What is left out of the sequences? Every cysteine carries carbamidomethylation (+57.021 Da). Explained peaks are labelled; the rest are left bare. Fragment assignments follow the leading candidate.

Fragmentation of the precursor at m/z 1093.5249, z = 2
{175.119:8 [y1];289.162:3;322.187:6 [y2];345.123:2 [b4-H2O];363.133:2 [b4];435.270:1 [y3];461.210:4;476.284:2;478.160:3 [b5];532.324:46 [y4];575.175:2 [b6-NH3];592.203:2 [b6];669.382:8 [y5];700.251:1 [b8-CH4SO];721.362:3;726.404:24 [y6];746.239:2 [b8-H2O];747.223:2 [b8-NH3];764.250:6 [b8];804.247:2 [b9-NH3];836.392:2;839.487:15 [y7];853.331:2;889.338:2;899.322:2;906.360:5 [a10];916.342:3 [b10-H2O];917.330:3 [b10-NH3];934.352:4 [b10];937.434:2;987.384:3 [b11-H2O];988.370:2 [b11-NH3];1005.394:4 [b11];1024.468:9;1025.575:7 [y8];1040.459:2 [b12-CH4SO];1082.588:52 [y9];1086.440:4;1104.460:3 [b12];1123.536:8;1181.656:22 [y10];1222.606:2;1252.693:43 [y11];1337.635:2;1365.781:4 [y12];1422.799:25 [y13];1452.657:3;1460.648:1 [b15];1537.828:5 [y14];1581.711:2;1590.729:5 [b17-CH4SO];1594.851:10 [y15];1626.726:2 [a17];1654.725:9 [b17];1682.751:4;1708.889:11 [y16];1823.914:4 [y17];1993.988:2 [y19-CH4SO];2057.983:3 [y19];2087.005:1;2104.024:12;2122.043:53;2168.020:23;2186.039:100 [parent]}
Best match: AGSM(+15.99)DNGDGIAVGWLGHPIFR - 99%
Modified residues: oxidation on M4
Chemical formula: C96H144N28O29S
Calculated monoisotopic mass: 2185.0375 Da
Mass error: -1.0 ppm
Explained intensity: 76%
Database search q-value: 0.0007
Source protein: Photosystem II CP47 reaction center protein (psbB, Q3C1K3)
Observed mass: 2185.035 Da
Order taken from the database: A1-G2, S3-M4

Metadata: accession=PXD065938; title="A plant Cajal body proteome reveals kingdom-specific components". Source organism: Nicotiana benthamiana. Recorded for this sample: material: leaf nuclear fractions and isolated Cajal bodies; extract: fluorescence-activated sorted nuclei and particles, crosslink reversed; method: label-free, Orbitrap Exploris 480, top20 HCD; pooled peak list. Protease: trypsin. Charge deconvolution was applied to those fragments whose charge was readable.